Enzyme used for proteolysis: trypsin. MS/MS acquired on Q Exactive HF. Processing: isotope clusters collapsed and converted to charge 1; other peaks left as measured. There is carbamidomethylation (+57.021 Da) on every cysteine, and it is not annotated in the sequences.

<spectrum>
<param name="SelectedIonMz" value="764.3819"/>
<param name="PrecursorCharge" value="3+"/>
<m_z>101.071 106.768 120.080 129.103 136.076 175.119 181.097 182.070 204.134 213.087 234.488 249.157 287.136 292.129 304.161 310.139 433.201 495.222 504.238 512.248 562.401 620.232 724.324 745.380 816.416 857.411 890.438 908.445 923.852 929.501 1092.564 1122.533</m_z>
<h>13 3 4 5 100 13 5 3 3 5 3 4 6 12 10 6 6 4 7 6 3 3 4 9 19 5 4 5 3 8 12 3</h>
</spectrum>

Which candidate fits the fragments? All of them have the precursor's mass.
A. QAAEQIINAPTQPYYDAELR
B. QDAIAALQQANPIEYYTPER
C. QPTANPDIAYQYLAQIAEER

QPTANPDIAYQYLAQIAEER, choice C.

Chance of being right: 99%
Peak identities:
a1+ 101.071
immonium Y 136.076
y1+ 175.119
int PD 213.087
y2-NH3+ 287.136
int YQ 292.129
y2+ 304.161
b3-NH3+ 310.139
y3+ 433.201
b5-NH3+ 495.222
y4+ 504.238
b5+ 512.248
b7+ 724.324
y6+ 745.380
y7+ 816.416
y15++ 890.438
b9+ 908.445
y8+ 929.501
y9+ 1092.564